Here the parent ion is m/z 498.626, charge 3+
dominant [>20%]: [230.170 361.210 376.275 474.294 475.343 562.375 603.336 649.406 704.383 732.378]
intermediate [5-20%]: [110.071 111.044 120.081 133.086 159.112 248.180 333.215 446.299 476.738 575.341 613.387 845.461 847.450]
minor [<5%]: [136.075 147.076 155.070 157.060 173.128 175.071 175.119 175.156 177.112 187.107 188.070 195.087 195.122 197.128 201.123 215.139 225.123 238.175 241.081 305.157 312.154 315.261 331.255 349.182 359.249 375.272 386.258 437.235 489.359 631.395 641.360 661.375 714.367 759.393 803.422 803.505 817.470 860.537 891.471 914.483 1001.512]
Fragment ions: {"internal SS-28": 147.076, "internal SS-18": 157.060, "internal SV-28": 159.112, "internal IS-28": 173.128, "internal SS": 175.071, "internal SV": 187.107, "internal IS": 201.123, "cleaved tag": 230.170, "y2^2+": 238.175, "a1": 333.215, "y1-17": 359.249, "b1": 361.210, "y1": 376.275, "a2": 446.299, "b2": 474.294, "y2": 475.343, "y3": 562.375, "a3": 575.341, "b3": 603.336, "y4-18": 631.395, "y4": 649.406, "a4": 704.383, "b4-18": 714.367, "b4": 732.378, "a5": 817.470, "b5": 845.461, "b6-18": 914.483, "b7-18": 1001.512}
Best hit: (tmt)-MLEEISSVK(tmt)
Confidence: high
Monoisotopic mass: 1492.8577 Da; Share of listed intensity explained: 79%

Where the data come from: The protein sample was treated with trypsin for digestion.